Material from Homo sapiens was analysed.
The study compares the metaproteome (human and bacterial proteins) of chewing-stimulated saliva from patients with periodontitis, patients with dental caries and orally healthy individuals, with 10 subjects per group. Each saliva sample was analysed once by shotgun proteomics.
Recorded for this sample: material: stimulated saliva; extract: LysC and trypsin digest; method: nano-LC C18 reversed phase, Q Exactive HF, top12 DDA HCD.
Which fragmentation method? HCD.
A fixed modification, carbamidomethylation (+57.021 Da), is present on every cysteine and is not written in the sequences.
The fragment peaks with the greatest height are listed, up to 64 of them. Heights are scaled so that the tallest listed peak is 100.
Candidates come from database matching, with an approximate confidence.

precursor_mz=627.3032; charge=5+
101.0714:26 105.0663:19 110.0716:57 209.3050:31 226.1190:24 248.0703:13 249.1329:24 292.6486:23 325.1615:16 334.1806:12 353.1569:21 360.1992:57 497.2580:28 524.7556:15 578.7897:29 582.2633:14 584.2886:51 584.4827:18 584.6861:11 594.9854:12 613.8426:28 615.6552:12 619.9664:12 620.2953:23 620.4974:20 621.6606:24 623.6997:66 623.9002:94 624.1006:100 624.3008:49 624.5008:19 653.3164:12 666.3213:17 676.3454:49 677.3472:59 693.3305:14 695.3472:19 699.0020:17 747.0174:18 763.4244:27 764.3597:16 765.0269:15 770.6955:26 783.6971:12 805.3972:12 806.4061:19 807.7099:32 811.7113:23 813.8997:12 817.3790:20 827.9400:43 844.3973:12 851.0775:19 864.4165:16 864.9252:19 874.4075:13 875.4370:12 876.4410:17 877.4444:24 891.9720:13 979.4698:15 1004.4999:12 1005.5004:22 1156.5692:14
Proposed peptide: TGGHTQIQAGSHTETVEQDRSQTVSHGGAR
Match probability: 0.99
PTMs: none | Precursor mass error: +2.1 ppm | Bond coverage: 15 of 29 | Protein match: Cornulin (CRNN, Q9UBG3) | Organism: Homo sapiens | Measured neutral mass: 3131.480 Da | Residues whose order the peaks leave open: T1-H4, T5-Q6, G10-S11, T13-E14, E17-Q22, G27-R30
Annotation: 101.07 imm Q | 110.07 imm H | 249.13 y_5 2+ | 292.65 y_6 2+ | 325.16 a_4 | 353.16 b_4 | 360.20 y_4 | 497.26 y_5 | 582.26 b_6 | 584.29 y_6 | 623.70 prec-H2O 5+ | 623.90 prec-NH3 5+ | 624.10 prec-NH3 5+ isotope | 624.30 prec-NH3 5+ 2nd isotope | 624.50 prec-NH3 5+ 3rd isotope | 653.32 y_18 3+ | 695.35 b_7 | 699.00 y_19 3+ | 747.02 y_21 3+ | 764.36 y_14 2+ | 770.70 y_22 3+ | 783.70 b_22 3+ | 805.40 b_8-H2O | 813.90 y_15 2+ | 817.38 b_23 3+ | 851.08 y_24 3+ | 864.42 y_16 2+ | 864.93 y_16 2+ isotope | 979.47 y_18 2+